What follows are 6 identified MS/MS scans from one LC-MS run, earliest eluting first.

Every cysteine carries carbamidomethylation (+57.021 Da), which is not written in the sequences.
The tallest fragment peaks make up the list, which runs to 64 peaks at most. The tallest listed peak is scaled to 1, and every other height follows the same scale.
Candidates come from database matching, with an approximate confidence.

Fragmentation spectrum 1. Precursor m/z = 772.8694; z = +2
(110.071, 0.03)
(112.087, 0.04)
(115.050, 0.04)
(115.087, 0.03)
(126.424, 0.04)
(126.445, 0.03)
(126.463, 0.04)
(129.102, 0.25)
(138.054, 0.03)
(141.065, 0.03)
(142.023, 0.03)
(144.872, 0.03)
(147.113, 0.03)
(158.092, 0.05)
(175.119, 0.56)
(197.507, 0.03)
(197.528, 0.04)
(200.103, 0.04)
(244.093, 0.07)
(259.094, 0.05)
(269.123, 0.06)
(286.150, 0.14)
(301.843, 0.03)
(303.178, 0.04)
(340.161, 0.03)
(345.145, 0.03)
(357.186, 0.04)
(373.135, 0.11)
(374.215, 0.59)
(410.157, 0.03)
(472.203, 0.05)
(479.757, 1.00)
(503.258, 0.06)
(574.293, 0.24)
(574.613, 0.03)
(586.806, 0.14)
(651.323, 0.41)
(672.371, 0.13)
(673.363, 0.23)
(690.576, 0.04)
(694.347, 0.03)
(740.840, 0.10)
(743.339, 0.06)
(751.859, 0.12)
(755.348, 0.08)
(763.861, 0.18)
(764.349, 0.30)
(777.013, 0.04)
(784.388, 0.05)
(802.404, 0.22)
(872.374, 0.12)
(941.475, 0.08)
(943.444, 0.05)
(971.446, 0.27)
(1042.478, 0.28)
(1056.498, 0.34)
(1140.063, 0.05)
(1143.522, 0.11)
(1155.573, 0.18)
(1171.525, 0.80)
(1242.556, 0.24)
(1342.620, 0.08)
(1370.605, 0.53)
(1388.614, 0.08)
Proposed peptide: GGEEVDREVAEAQR (99%)
Precursor mass error: +1.0 ppm; Protein match: DSBA-like thioredoxin domain-containing protein (SMACR_03660, A0A8S8ZWD3)
Assignments:
(110.071, 0.03) [?]
(112.087, 0.04) [immonium R-NH3]
(115.050, 0.04) [b2+]
(115.087, 0.03) [?]
(126.424, 0.04) [?]
(126.445, 0.03) [?]
(126.463, 0.04) [?]
(129.102, 0.25) [?]
(138.054, 0.03) [?]
(141.065, 0.03) [?]
(142.023, 0.03) [?]
(144.872, 0.03) [?]
(147.113, 0.03) [?]
(158.092, 0.05) [y1-NH3+]
(175.119, 0.56) [y1+]
(197.507, 0.03) [?]
(197.528, 0.04) [?]
(200.103, 0.04) [internal AQ]
(244.093, 0.07) [b3+]
(259.094, 0.05) [internal EE]
(269.123, 0.06) [?]
(286.150, 0.14) [y2-NH3+]
(301.843, 0.03) [?]
(303.178, 0.04) [y2+]
(340.161, 0.03) [?]
(345.145, 0.03) [?]
(357.186, 0.04) [y3-NH3+]
(373.135, 0.11) [b4+]
(374.215, 0.59) [y3+]
(410.157, 0.03) [?]
(472.203, 0.05) [b5+]
(479.757, 1.00) [y8++]
(503.258, 0.06) [y4+]
(574.293, 0.24) [y5+]
(574.613, 0.03) [?]
(586.806, 0.14) [y10++]
(651.323, 0.41) [y11++]
(672.371, 0.13) [?]
(673.363, 0.23) [y6+]
(690.576, 0.04) [?]
(694.347, 0.03) [?]
(740.840, 0.10) [?]
(743.339, 0.06) [b7+]
(751.859, 0.12) [?]
(755.348, 0.08) [?]
(763.861, 0.18) [precursor-H2O++]
(764.349, 0.30) [precursor-NH3++]
(777.013, 0.04) [?]
(784.388, 0.05) [y7-H2O+]
(802.404, 0.22) [y7+]
(872.374, 0.12) [b8+]
(941.475, 0.08) [y8-NH3+]
(943.444, 0.05) [a9+]
(971.446, 0.27) [b9+]
(1042.478, 0.28) [b10+]
(1056.498, 0.34) [y9-NH3+]
(1140.063, 0.05) [?]
(1143.522, 0.11) [a11+]
(1155.573, 0.18) [y10-NH3+]
(1171.525, 0.80) [b11+]
(1242.556, 0.24) [b12+]
(1342.620, 0.08) [a13+]
(1370.605, 0.53) [b13+]
(1388.614, 0.08) [?]

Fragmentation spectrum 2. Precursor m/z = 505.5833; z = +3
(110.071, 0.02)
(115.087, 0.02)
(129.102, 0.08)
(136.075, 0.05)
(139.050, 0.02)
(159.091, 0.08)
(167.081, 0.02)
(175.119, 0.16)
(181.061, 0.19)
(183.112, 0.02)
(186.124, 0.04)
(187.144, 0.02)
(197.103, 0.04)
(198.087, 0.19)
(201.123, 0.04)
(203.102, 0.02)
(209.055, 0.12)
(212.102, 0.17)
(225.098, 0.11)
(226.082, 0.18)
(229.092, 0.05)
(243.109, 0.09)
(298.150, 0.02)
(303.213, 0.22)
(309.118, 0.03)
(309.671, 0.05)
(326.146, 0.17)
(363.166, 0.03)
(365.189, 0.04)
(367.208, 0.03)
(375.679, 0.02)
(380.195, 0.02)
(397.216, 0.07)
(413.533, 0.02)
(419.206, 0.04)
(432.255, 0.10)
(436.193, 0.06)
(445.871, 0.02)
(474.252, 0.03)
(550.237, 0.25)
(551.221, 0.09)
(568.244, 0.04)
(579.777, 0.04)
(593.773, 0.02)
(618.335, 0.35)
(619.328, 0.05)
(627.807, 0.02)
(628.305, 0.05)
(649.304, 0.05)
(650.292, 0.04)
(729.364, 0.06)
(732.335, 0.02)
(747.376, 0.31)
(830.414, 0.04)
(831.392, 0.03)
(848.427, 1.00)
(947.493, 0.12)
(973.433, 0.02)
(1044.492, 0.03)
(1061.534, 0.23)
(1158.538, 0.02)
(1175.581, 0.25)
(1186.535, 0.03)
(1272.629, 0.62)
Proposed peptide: QNPNNVTEWEKR (99%)
Precursor mass error: +0.5 ppm; Protein match: Pre-mRNA-splicing factor SYF1 (SMACR_03797, A0A8S9A7B1)
Assignments:
(110.071, 0.02) [?]
(115.087, 0.02) [?]
(129.102, 0.08) [?]
(136.075, 0.05) [?]
(139.050, 0.02) [?]
(159.091, 0.08) [immonium W]
(167.081, 0.02) [?]
(175.119, 0.16) [y1+]
(181.061, 0.19) [?]
(183.112, 0.02) [internal VT-H2O]
(186.124, 0.04) [?]
(187.144, 0.02) [?]
(197.103, 0.04) [?]
(198.087, 0.19) [?]
(201.123, 0.04) [internal VT]
(203.102, 0.02) [?]
(209.055, 0.12) [?]
(212.102, 0.17) [internal NP]
(225.098, 0.11) [b2-H2O+]
(226.082, 0.18) [b2-NH3+]
(229.092, 0.05) [internal NN]
(243.109, 0.09) [b2+]
(298.150, 0.02) [?]
(303.213, 0.22) [y2+]
(309.118, 0.03) [?]
(309.671, 0.05) [y4++]
(326.146, 0.17) [internal NPN]
(363.166, 0.03) [?]
(365.189, 0.04) [y5-H2O++]
(367.208, 0.03) [?]
(375.679, 0.02) [?]
(380.195, 0.02) [?]
(397.216, 0.07) [?]
(413.533, 0.02) [?]
(419.206, 0.04) [?]
(432.255, 0.10) [y3+]
(436.193, 0.06) [b4-H2O+]
(445.871, 0.02) [?]
(474.252, 0.03) [y7++]
(550.237, 0.25) [b5-H2O+]
(551.221, 0.09) [b5-NH3+]
(568.244, 0.04) [b5+]
(579.777, 0.04) [y9-NH3++]
(593.773, 0.02) [?]
(618.335, 0.35) [y4+]
(619.328, 0.05) [?]
(627.807, 0.02) [?]
(628.305, 0.05) [y10-NH3++]
(649.304, 0.05) [b6-H2O+]
(650.292, 0.04) [b6-NH3+]
(729.364, 0.06) [y5-H2O+]
(732.335, 0.02) [?]
(747.376, 0.31) [y5+]
(830.414, 0.04) [y6-H2O+]
(831.392, 0.03) [y6-NH3+]
(848.427, 1.00) [y6+]
(947.493, 0.12) [y7+]
(973.433, 0.02) [?]
(1044.492, 0.03) [?]
(1061.534, 0.23) [y8+]
(1158.538, 0.02) [?]
(1175.581, 0.25) [y9+]
(1186.535, 0.03) [?]
(1272.629, 0.62) [y10+]

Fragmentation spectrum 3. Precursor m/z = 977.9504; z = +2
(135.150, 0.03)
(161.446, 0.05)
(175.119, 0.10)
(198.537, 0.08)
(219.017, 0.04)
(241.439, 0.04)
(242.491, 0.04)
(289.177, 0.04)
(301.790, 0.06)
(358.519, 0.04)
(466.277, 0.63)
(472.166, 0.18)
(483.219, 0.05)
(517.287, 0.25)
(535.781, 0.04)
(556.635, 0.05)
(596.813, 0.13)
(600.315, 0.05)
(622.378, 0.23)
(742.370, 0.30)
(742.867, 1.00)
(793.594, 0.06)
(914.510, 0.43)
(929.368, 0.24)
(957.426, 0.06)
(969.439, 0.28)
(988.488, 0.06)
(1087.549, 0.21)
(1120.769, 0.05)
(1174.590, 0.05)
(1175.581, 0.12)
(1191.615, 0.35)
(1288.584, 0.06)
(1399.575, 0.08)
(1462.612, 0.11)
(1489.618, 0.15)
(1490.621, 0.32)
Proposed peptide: (-17.03)-QASSDYESPQQERPPPR (90%)
Precursor mass error: +2.3 ppm; Protein match: RhoGAP group protein (SMACR_00863, A0A8S9A0X1)
Assignments:
(135.150, 0.03) [?]
(161.446, 0.05) [?]
(175.119, 0.10) [y1+]
(198.537, 0.08) [?]
(219.017, 0.04) [?]
(241.439, 0.04) [?]
(242.491, 0.04) [?]
(289.177, 0.04) [?]
(301.790, 0.06) [?]
(358.519, 0.04) [?]
(466.277, 0.63) [y4+]
(472.166, 0.18) [b5+]
(483.219, 0.05) [internal PQQE]
(517.287, 0.25) [?]
(535.781, 0.04) [?]
(556.635, 0.05) [?]
(596.813, 0.13) [?]
(600.315, 0.05) [?]
(622.378, 0.23) [y5+]
(742.370, 0.30) [y12++]
(742.867, 1.00) [?]
(793.594, 0.06) [?]
(914.510, 0.43) [?]
(929.368, 0.24) [?]
(957.426, 0.06) [?]
(969.439, 0.28) [precursor-NH3++]
(988.488, 0.06) [?]
(1087.549, 0.21) [?]
(1120.769, 0.05) [?]
(1174.590, 0.05) [y10-NH3+]
(1175.581, 0.12) [?]
(1191.615, 0.35) [y10+]
(1288.584, 0.06) [?]
(1399.575, 0.08) [?]
(1462.612, 0.11) [?]
(1489.618, 0.15) [b13+]
(1490.621, 0.32) [?]

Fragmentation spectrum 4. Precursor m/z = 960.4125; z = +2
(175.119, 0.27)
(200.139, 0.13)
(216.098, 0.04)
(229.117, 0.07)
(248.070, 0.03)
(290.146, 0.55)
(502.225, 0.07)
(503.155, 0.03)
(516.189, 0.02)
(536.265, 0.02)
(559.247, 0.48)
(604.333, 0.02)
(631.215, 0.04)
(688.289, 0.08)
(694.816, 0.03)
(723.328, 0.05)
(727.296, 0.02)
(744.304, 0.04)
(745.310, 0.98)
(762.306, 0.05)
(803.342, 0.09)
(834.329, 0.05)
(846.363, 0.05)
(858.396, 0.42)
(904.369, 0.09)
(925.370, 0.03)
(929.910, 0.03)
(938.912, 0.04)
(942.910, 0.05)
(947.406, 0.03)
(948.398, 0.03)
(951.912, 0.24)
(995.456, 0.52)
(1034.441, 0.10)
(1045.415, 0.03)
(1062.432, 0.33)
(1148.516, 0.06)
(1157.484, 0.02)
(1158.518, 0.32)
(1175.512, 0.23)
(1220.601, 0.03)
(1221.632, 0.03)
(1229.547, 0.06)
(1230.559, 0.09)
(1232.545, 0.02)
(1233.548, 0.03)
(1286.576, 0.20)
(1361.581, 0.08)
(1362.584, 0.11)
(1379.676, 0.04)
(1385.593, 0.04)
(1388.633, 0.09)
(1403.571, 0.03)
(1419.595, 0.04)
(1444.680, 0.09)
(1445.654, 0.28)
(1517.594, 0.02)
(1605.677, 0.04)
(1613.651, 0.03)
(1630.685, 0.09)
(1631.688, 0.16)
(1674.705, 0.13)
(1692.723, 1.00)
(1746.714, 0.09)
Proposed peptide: IDSCGTGAYHIGEGPDDR (99%)
Precursor mass error: -0.6 ppm; Protein match: Phosphotyrosine protein phosphatase I domain-containing protein (SMACR_05503, A0A8S8ZXL0)
Assignments:
(175.119, 0.27) [y1+]
(200.139, 0.13) [?]
(216.098, 0.04) [internal GTG]
(229.117, 0.07) [b2+]
(248.070, 0.03) [internal SC]
(290.146, 0.55) [y2+]
(502.225, 0.07) [y4+]
(503.155, 0.03) [?]
(516.189, 0.02) [?]
(536.265, 0.02) [?]
(559.247, 0.48) [y5+]
(604.333, 0.02) [?]
(631.215, 0.04) [?]
(688.289, 0.08) [y6+]
(694.816, 0.03) [?]
(723.328, 0.05) [?]
(727.296, 0.02) [y7-H2O+]
(744.304, 0.04) [b8-H2O+]
(745.310, 0.98) [y7+]
(762.306, 0.05) [b8+]
(803.342, 0.09) [?]
(834.329, 0.05) [?]
(846.363, 0.05) [y16++]
(858.396, 0.42) [y8+]
(904.369, 0.09) [?]
(925.370, 0.03) [b9+]
(929.910, 0.03) [?]
(938.912, 0.04) [?]
(942.910, 0.05) [?]
(947.406, 0.03) [?]
(948.398, 0.03) [?]
(951.912, 0.24) [?]
(995.456, 0.52) [y9+]
(1034.441, 0.10) [a10+]
(1045.415, 0.03) [?]
(1062.432, 0.33) [b10+]
(1148.516, 0.06) [?]
(1157.484, 0.02) [?]
(1158.518, 0.32) [y10+]
(1175.512, 0.23) [b11+]
(1220.601, 0.03) [?]
(1221.632, 0.03) [?]
(1229.547, 0.06) [y11+]
(1230.559, 0.09) [?]
(1232.545, 0.02) [b12+]
(1233.548, 0.03) [b12+ 13C]
(1286.576, 0.20) [y12+]
(1361.581, 0.08) [b13+]
(1362.584, 0.11) [b13+ 13C]
(1379.676, 0.04) [?]
(1385.593, 0.04) [?]
(1388.633, 0.09) [?]
(1403.571, 0.03) [?]
(1419.595, 0.04) [?]
(1444.680, 0.09) [?]
(1445.654, 0.28) [?]
(1517.594, 0.02) [?]
(1605.677, 0.04) [?]
(1613.651, 0.03) [?]
(1630.685, 0.09) [b16+]
(1631.688, 0.16) [b16+ 13C]
(1674.705, 0.13) [?]
(1692.723, 1.00) [?]
(1746.714, 0.09) [?]

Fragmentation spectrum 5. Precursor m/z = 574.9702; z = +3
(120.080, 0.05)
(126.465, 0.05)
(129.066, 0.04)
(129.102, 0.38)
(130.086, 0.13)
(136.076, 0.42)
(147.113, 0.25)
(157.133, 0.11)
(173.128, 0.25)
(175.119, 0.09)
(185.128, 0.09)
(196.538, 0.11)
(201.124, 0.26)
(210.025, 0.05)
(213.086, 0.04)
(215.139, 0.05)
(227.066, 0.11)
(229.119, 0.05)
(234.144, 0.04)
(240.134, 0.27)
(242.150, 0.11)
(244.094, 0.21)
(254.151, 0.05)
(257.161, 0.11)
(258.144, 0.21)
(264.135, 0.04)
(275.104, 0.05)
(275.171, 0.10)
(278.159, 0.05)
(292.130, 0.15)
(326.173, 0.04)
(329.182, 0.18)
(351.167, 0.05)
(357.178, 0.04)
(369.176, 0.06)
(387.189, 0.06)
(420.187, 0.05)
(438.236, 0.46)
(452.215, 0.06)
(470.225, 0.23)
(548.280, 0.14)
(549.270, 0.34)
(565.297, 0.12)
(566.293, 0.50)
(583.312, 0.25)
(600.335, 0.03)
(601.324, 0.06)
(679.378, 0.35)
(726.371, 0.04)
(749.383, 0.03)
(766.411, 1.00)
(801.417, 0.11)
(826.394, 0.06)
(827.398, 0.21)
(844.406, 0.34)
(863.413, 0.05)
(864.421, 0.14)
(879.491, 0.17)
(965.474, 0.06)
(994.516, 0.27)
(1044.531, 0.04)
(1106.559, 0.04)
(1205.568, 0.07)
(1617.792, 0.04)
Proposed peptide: EKETIQDLSIQYQK (99%)
Precursor mass error: +3.0 ppm; Protein match: PX domain-containing protein (SMACR_01604, A0A8S9A2C1)
Assignments:
(120.080, 0.05) [?]
(126.465, 0.05) [?]
(129.066, 0.04) [?]
(129.102, 0.38) [y1-H2O+]
(130.086, 0.13) [y1-NH3+]
(136.076, 0.42) [immonium Y]
(147.113, 0.25) [y1+]
(157.133, 0.11) [?]
(173.128, 0.25) [internal LS-CO]
(175.119, 0.09) [?]
(185.128, 0.09) [?]
(196.538, 0.11) [?]
(201.124, 0.26) [internal LS]
(210.025, 0.05) [?]
(213.086, 0.04) [?]
(215.139, 0.05) [internal TI]
(227.066, 0.11) [?]
(229.119, 0.05) [internal DL]
(234.144, 0.04) [?]
(240.134, 0.27) [b2-H2O+]
(242.150, 0.11) [internal IQ]
(244.094, 0.21) [internal QD]
(254.151, 0.05) [?]
(257.161, 0.11) [y2-H2O+]
(258.144, 0.21) [b2+]
(264.135, 0.04) [internal QY-CO]
(275.104, 0.05) [?]
(275.171, 0.10) [y2+]
(278.159, 0.05) [?]
(292.130, 0.15) [internal QY]
(326.173, 0.04) [?]
(329.182, 0.18) [internal SIQ]
(351.167, 0.05) [?]
(357.178, 0.04) [internal IQD]
(369.176, 0.06) [b3-H2O+]
(387.189, 0.06) [b3+]
(420.187, 0.05) [internal QYQ]
(438.236, 0.46) [y3+]
(452.215, 0.06) [?]
(470.225, 0.23) [b4-H2O+]
(548.280, 0.14) [y4-H2O+]
(549.270, 0.34) [y4-NH3+]
(565.297, 0.12) [?]
(566.293, 0.50) [y4+]
(583.312, 0.25) [b5-H2O+]
(600.335, 0.03) [?]
(601.324, 0.06) [b5+]
(679.378, 0.35) [y5+]
(726.371, 0.04) [?]
(749.383, 0.03) [y6-NH3+]
(766.411, 1.00) [y6+]
(801.417, 0.11) [?]
(826.394, 0.06) [b7-H2O+]
(827.398, 0.21) [?]
(844.406, 0.34) [b7+]
(863.413, 0.05) [?]
(864.421, 0.14) [?]
(879.491, 0.17) [y7+]
(965.474, 0.06) [?]
(994.516, 0.27) [y8+]
(1044.531, 0.04) [b9+]
(1106.559, 0.04) [?]
(1205.568, 0.07) [?]
(1617.792, 0.04) [?]

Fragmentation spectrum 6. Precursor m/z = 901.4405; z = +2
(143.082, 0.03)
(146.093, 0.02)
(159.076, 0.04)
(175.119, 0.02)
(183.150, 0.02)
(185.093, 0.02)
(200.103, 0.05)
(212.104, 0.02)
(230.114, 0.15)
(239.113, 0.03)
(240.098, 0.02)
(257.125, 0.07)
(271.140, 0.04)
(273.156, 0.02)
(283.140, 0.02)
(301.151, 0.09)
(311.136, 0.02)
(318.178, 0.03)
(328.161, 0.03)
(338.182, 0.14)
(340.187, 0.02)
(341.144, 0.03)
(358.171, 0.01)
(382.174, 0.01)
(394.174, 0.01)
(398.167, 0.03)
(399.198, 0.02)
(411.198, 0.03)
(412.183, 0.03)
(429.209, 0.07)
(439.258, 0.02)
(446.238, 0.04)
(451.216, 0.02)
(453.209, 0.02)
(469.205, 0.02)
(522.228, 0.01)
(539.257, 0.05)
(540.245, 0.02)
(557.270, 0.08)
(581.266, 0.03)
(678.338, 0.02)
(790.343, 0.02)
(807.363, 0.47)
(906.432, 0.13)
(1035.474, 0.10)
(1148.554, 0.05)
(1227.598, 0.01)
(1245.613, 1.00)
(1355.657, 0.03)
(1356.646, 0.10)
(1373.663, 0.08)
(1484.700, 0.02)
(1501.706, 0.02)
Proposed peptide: SAAAQQPIEVPEQDYR (99%)
Precursor mass error: +1.2 ppm; Protein match: ubiquitinyl hydrolase 1 (SMACR_01914, A0A8S8ZT38)
Assignments:
(143.082, 0.03) [internal AA]
(146.093, 0.02) [?]
(159.076, 0.04) [b2+]
(175.119, 0.02) [y1+]
(183.150, 0.02) [?]
(185.093, 0.02) [?]
(200.103, 0.05) [internal AQ]
(212.104, 0.02) [b3-H2O+]
(230.114, 0.15) [b3+]
(239.113, 0.03) [?]
(240.098, 0.02) [?]
(257.125, 0.07) [internal QQ]
(271.140, 0.04) [internal AAQ]
(273.156, 0.02) [a4+]
(283.140, 0.02) [b4-H2O+]
(301.151, 0.09) [b4+]
(311.136, 0.02) [?]
(318.178, 0.03) [?]
(328.161, 0.03) [internal AQQ]
(338.182, 0.14) [y2+]
(340.187, 0.02) [internal PIE]
(341.144, 0.03) [?]
(358.171, 0.01) [?]
(382.174, 0.01) [?]
(394.174, 0.01) [?]
(398.167, 0.03) [?]
(399.198, 0.02) [internal AAQQ]
(411.198, 0.03) [b5-H2O+]
(412.183, 0.03) [b5-NH3+]
(429.209, 0.07) [b5+]
(439.258, 0.02) [internal PIEV]
(446.238, 0.04) [?]
(451.216, 0.02) [?]
(453.209, 0.02) [y3+]
(469.205, 0.02) [?]
(522.228, 0.01) [?]
(539.257, 0.05) [b6-H2O+]
(540.245, 0.02) [b6-NH3+]
(557.270, 0.08) [b6+]
(581.266, 0.03) [y4+]
(678.338, 0.02) [y11-H2O++]
(790.343, 0.02) [y6-NH3+]
(807.363, 0.47) [y6+]
(906.432, 0.13) [y7+]
(1035.474, 0.10) [y8+]
(1148.554, 0.05) [y9+]
(1227.598, 0.01) [y10-H2O+]
(1245.613, 1.00) [y10+]
(1355.657, 0.03) [y11-H2O+]
(1356.646, 0.10) [y11-NH3+]
(1373.663, 0.08) [y11+]
(1484.700, 0.02) [y12-NH3+]
(1501.706, 0.02) [?]

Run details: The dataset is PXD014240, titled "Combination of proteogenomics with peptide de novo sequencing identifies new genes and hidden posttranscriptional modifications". The analysed material came from Sordaria macrospora. Experimental condition: strain: R19027 (wild type); genotype: wild type; genome: PRJNA391581; material: mycelium; time: 7 days; medium: BMM liquid medium; method: trypsin digestion, pH 8. Enzyme used for proteolysis: trypsin.